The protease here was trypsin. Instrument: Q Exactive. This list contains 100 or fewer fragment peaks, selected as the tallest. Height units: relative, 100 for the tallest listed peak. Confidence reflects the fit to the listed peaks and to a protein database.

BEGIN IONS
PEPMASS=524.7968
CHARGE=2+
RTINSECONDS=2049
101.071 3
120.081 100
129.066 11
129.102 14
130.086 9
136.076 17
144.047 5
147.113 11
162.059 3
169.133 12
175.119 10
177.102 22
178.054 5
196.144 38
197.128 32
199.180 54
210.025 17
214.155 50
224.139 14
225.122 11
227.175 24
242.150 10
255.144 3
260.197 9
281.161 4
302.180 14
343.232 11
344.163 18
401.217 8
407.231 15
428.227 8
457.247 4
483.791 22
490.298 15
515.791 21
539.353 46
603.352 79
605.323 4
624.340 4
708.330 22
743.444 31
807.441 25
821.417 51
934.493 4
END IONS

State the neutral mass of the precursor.
1047.579 Da, which is the difference m/z − 1.00728 multiplied by 2.

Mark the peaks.
120.081 F immonium; 603.352 y5; 214.155 a2; 539.353 y5-CH4SO; 197.128 internal-PV; 743.444 y7-CH4SO; 807.441 y7; 515.791 parent-H2O++; 344.163 internal-PVM(ox); 407.231 y3; 129.102 y1-H2O; 224.139 b2-H2O; 302.180 y5++; 169.133 internal-PV-CO; 343.232 y3-CH4SO; 225.122 b2-NH3; 147.113 y1; 242.150 b2; 130.086 y1-NH3; 260.197 y2; 428.227 b4-H2O; 401.217 internal-GFPV; 457.247 internal-PVM(ox)L; 281.161 b3-H2O; 101.071 a1

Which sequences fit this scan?
QIGFPVM(ox)LK
Posterior probability: 99%

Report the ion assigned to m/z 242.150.
The peak at m/z 242.150 is the ion b2, which here means the first 2 residues (QI), charge 1+.

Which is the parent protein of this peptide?
pyruvate carboxylase (BN1205_032410, V4YQK1), residues 359 to 367.